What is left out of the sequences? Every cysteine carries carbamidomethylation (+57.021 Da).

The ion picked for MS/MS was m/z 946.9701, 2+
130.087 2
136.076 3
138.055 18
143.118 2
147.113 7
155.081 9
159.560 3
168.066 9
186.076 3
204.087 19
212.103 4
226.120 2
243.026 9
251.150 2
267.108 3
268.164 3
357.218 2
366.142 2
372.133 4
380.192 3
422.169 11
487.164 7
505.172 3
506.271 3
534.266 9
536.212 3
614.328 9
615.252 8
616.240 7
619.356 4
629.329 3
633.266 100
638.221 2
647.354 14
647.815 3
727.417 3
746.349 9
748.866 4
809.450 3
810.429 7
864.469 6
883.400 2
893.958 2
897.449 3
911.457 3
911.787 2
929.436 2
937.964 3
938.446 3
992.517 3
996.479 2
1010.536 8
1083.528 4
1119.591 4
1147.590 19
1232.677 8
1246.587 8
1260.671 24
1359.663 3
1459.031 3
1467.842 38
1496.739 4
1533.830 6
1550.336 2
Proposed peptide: GPLEHLYSLHIPNCDK
ID confidence: 99%
Lower-ranked matches: none
Bonds covered: 13 of 15 | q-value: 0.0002 | Protein's organism: Homo sapiens
Marked peaks: {"130.087": "y1-NH3", "136.076": "Imm-Y", "147.113": "y1", "155.081": "b2", "212.103": "int PN", "251.150": "int HL", "267.108": "int EH", "268.164": "b3", "372.133": "int PNC", "380.192": "int LEH", "422.169": "y3", "506.271": "a5", "534.266": "b5", "536.212": "y4", "615.252": "y5-H2O", "616.240": "y5-NH3", "619.356": "a6", "629.329": "b6-H2O", "633.266": "y5", "647.354": "b6", "746.349": "y6", "748.866": "y12 2+", "810.429": "b7", "883.400": "y7", "897.449": "b8", "937.964": "precursor-H2O 2+", "938.446": "precursor-NH3 2+", "992.517": "b9-H2O", "996.479": "y8", "1010.536": "b9", "1083.528": "y9", "1119.591": "a10", "1147.590": "b10", "1232.677": "a11", "1246.587": "y10", "1260.671": "b11", "1359.663": "y11", "1496.739": "y12"}

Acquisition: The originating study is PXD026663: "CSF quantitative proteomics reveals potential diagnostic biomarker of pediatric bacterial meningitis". Source organism: Homo sapiens. The proteins had been digested by trypsin. Acquisition was done on Q Exactive. Fragment m/z values are singly charged equivalents where a charge could be assigned, and as recorded otherwise.